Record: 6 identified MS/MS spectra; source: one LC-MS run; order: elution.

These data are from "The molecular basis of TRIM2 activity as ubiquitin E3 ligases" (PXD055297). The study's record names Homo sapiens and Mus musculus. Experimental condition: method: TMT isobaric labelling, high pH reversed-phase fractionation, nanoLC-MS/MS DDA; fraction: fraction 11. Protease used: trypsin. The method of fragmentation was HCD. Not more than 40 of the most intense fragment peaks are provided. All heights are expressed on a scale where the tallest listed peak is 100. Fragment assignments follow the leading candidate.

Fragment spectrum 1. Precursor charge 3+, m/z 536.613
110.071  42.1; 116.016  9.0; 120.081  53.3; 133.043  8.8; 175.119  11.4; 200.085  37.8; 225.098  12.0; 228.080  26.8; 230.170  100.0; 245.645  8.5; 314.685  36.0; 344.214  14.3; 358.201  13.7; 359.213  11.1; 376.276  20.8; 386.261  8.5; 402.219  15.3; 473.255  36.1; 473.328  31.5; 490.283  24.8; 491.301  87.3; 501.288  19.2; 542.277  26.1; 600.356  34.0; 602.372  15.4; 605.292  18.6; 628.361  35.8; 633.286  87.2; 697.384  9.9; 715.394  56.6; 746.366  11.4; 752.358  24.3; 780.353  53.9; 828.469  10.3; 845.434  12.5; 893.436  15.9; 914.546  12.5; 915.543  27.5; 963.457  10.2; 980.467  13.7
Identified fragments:
H immonium 110.071
F immonium 120.081
C(cam) immonium 133.043
internal SH 225.098
intact tag 230.170
y3 2+ 314.685
b1 344.214
y4 2+ 358.201
b2 473.255
y2 491.301
a3 605.292
y3 628.361
b3 633.286
y4-H2O 697.384
y4 715.394
a4 752.358
b4 780.353
y5 828.469
b5 893.436
b6 980.467
Plausible peptides:
1. [+229.1629]-NEC[+57.0215]FLSHK[+229.1629]D (prob. 99%)
Mods: a TMT 6/10/11-plex tag on the N-terminus, carbamidomethylation on C3 and a TMT 6/10/11-plex tag on K8; Elemental formula: C64[13C]8H112N16[15N]2O21S; Bonds covered: 7 of 8; From protein: Albumin (ALB, P02769); Species: Bos taurus

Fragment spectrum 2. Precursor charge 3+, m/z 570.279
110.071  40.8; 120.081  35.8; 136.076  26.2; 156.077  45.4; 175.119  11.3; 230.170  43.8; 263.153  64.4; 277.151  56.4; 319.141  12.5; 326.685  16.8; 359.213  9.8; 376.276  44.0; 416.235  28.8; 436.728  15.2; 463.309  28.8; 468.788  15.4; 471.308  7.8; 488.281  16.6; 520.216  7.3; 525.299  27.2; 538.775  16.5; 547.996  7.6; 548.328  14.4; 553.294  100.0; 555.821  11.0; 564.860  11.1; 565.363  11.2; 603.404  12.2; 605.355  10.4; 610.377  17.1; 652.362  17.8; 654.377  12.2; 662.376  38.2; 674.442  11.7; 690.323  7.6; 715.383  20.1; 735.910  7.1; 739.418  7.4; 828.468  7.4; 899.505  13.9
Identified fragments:
H immonium 110.071
F immonium 120.081
Y immonium 136.076
y1 156.077
intact tag 230.170
b3 2+ 277.151
y2 319.141
b4 2+ 326.685
b1 359.213
b2 416.235
b6 2+ 436.728
y4 520.216
a3 525.299
b8 2+ 538.775
b3 553.294
b4 652.362
y6 690.323
Plausible peptides:
1. [+229.1629]-EGHVYGFGLSNYH (prob. 99%)
Mods: a TMT 6/10/11-plex tag on the N-terminus; Elemental formula: C76[13C]4H110N19[15N]O22; Bonds covered: 10 of 12

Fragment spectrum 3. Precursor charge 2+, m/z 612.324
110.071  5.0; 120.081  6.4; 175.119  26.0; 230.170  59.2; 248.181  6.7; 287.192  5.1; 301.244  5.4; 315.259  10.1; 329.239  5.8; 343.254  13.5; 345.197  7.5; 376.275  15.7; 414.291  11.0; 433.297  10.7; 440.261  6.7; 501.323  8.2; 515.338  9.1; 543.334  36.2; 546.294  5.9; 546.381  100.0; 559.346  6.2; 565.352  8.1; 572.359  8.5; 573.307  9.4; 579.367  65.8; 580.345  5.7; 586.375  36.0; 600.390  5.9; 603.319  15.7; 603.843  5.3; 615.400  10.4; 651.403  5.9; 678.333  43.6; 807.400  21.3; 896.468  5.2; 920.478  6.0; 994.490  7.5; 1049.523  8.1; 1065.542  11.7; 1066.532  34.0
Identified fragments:
F immonium 120.081
y1 175.119
intact tag 230.170
b1 287.192
b4 546.294
b5 603.319
b7 807.400
b8 920.478
b9 1049.523
Plausible peptides:
1. [+229.1629]-GAGMGFGLER (prob. 85%)
Mods: a TMT 6/10/11-plex tag on the N-terminus; Elemental formula: C50[13C]4H87N14[15N]O15S; Bonds covered: 6 of 9

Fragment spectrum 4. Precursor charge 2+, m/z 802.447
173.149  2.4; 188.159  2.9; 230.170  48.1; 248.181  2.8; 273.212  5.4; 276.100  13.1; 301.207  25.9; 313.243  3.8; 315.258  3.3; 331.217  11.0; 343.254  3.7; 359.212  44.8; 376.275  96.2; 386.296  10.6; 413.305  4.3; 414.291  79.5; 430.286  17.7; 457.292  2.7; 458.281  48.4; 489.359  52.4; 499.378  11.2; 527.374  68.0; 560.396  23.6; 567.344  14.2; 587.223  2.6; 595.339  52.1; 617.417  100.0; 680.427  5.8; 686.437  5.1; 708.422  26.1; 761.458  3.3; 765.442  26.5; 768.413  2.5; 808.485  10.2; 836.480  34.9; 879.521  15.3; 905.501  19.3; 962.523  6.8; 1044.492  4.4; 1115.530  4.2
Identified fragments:
intact tag 230.170
a1 331.217
b1 359.212
y1 376.275
a2 430.286
b2 458.281
y2 489.359
y3 560.396
a3 567.344
b3 595.339
y4 617.417
a4 680.427
b4 708.422
b5 765.442
y5 768.413
a6 808.485
b6 836.480
b8 1044.492
b9 1115.530
Plausible peptides:
1. [+229.1629]-EVHLGAC[+47.9847]GALK[+229.1629] (prob. 90%)
Mods: a TMT 6/10/11-plex tag on the N-terminus, trioxidation on C7 and a TMT 6/10/11-plex tag on K11; Elemental formula: C63[13C]8H120N16[15N]2O21S; Bonds covered: 10 of 10

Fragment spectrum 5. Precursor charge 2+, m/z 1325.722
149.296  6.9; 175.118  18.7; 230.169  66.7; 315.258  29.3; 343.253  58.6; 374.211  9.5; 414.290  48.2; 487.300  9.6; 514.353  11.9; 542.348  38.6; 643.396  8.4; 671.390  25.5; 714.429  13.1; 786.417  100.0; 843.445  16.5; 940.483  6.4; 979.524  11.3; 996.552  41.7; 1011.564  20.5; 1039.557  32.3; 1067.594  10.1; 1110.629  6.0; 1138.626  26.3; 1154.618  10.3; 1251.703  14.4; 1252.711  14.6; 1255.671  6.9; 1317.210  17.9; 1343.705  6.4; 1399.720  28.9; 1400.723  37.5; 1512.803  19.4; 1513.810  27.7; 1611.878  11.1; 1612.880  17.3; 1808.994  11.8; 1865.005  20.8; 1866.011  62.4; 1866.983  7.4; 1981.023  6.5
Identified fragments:
y1 175.118
intact tag 230.169
a1 315.258
b1 343.253
y3 374.211
b2 414.290
y4 487.300
a3 514.353
b3 542.348
a4 643.396
b4 671.390
y7 714.429
b5 786.417
b6 843.445
b7 940.483
y10-NH3 979.524
y10 996.552
a8 1011.564
b8 1039.557
y11 1067.594
a9 1110.629
b9 1138.626
y12 1154.618
b10 1251.703
b10 13C 1252.711
y13 1255.671
precursor-NH3 2+ 1317.210
y15 1399.720
y15 13C 1400.723
y16 1512.803
y16 13C 1513.810
y17 1611.878
y17 13C 1612.880
y20 1865.005
Plausible peptides:
1. [+229.1629]-LAQEDGPVVIGSTSAPGQGGILAQR (prob. 99%)
Mods: a TMT 6/10/11-plex tag on the N-terminus; Elemental formula: C111[13C]4H193N32[15N]O38; Bonds covered: 18 of 24

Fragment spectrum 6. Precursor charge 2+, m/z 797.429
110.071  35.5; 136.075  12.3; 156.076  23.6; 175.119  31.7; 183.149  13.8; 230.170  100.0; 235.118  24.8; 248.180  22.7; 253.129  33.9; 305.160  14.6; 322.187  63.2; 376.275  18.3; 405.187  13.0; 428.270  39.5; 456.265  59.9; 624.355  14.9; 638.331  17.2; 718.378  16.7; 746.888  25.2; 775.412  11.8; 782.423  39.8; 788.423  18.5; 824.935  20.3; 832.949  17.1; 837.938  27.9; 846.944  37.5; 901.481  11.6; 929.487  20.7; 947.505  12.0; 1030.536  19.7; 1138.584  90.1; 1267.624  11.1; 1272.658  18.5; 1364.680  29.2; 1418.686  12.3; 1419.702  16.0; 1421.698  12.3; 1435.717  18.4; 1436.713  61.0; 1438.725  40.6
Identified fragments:
y1 175.119
intact tag 230.170
y2-NH3 305.160
y2 322.187
a2 428.270
b2 456.265
b4 624.355
b6 782.423
precursor-H2O 2+ 788.423
b7 929.487
b8 1030.536
y10 1138.584
y11 1267.624
b10 1272.658
Plausible peptides:
1. [+229.1629]-PEPATGFTLEFR (prob. 99%)
Mods: a TMT 6/10/11-plex tag on the N-terminus; Elemental formula: C71[13C]4H113N16[15N]O21; Bonds covered: 8 of 11; From protein: Fascin (Fscn1, Q61553); Species: Mus musculus